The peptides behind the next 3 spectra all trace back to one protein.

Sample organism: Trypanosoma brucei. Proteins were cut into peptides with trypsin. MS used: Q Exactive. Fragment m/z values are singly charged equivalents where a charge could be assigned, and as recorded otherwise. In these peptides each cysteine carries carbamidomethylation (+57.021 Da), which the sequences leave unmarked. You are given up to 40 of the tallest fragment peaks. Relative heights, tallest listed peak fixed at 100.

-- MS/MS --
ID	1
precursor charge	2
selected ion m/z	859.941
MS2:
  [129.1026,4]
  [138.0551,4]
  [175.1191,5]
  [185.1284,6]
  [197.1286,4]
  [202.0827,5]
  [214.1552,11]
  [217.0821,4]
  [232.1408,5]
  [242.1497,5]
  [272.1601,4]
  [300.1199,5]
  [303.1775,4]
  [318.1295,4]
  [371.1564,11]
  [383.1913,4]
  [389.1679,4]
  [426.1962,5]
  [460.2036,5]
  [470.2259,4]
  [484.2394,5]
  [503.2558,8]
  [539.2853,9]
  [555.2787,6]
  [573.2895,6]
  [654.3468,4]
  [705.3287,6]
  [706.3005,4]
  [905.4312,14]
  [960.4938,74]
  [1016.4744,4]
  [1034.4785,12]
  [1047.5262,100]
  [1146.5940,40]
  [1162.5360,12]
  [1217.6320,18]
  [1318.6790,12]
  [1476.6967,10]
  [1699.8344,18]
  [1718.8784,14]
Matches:
* LASETAVSPSASAMAIGR (confidence 99%)
Fragment matches:
mz,ion
175.12,y1+
185.13,b2+
217.08,internal SE
232.14,y2+
242.15,internal AIG
272.16,b3+
300.12,internal SET-H2O
318.13,internal SET
383.19,b4-H2O+
389.17,internal ASET
484.24,b5-H2O+
555.28,b6-H2O+
573.29,b6+
654.35,b7-H2O+
960.49,y10+
1047.53,y11+
1146.59,y12+
1217.63,y13+
1318.68,y14+
1718.88,p+

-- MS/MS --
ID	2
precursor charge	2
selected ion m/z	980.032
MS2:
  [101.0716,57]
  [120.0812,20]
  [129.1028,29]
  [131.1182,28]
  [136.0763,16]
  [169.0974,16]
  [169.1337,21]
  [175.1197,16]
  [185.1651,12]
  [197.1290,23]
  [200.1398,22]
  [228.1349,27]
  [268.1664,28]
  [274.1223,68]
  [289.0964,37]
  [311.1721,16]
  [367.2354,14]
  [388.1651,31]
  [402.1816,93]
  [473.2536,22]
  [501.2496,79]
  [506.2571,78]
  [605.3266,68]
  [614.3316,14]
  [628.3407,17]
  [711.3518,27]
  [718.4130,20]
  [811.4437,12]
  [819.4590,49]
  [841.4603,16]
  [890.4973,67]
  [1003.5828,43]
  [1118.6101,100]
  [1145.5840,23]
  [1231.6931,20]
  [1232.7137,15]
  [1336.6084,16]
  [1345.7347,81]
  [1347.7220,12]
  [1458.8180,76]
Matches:
* LCQVLNLDIATIVGNSTK (confidence 99%)
Fragment matches:
mz,ion
101.07,Imm-Q
129.10,y1-H2O+
200.14,internal QV-CO
228.13,internal QV
274.12,b2+
289.10,internal CQ
388.17,internal CQV
402.18,b3+
473.25,a4+
501.25,b4+
506.26,y5+
605.33,y6+
614.33,b5+
711.35,b6-NH3+
718.41,y7+
819.46,y8+
841.46,b7+
890.50,y9+
1003.58,y10+
1118.61,y11+
1231.69,y12+
1345.73,y13+
1458.82,y14+

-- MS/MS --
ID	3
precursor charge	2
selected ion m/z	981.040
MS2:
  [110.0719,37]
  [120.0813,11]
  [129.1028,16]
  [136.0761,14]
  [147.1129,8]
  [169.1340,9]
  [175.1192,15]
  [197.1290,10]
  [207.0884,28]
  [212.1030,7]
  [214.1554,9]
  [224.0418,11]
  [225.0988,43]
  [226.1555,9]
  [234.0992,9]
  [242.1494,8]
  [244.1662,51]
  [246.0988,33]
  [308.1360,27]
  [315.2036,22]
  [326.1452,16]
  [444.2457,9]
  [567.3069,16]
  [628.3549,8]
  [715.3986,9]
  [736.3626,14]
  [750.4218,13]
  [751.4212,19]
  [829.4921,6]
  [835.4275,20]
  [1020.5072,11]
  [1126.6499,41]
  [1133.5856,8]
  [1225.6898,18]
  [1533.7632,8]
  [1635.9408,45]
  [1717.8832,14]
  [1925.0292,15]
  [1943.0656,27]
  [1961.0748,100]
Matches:
* HSTPEALVGQILSALEAPK (confidence 99%)
Fragment matches:
mz,ion
110.07,Imm-H
129.10,y1-H2O+
147.11,y1+
207.09,b2-H2O+
214.16,internal QI-CO
225.10,b2+
226.16,y2-H2O+
242.15,internal QI
244.17,y2+
308.14,b3-H2O+
315.20,y3+
326.15,b3+
444.25,y4+
567.31,b11++
715.40,y7+
736.36,b7+
750.42,b15-H2O++
835.43,b8+
1020.51,b10+
1126.65,y11+
1133.59,b11+
1635.94,y16+
1961.07,p+

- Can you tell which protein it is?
  Uncharacterized protein (Tb10.389.0720, Q388W4).

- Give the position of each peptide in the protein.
  LASETAVSPSASAMAIGR (42-59), LCQVLNLDIATIVGNSTK (450-467), HSTPEALVGQILSALEAPK (712-730).

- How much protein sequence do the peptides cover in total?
  The coverage comes to 55 of 1013 residues, or 5%.